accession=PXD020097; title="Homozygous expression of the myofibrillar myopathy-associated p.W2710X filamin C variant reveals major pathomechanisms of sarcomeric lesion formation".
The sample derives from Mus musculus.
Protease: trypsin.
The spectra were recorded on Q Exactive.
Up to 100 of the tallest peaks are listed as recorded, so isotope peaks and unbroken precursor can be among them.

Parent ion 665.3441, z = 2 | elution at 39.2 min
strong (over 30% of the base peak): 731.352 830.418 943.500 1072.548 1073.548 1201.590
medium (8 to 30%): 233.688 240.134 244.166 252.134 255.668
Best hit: KEELVC[Carbamidomethyl]GELPR (confident, 99%)
Mods: carbamidomethylation on C6; Matched intensity: 84%; Bonds covered: 5 of 10; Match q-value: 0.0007; Source protein: Xin actin-binding repeat-containing protein 1 (Xirp1, O70373); Species: Mus musculus; Observed mass: 1328.674 Da; Residues the ladder does not order: C6-R11
Explained peaks: 731.352: y6; 830.418: y7; 943.500: y8; 1072.548: y9; 1201.590: y10; 240.134: b2-H2O; 1073.548: y9 isotope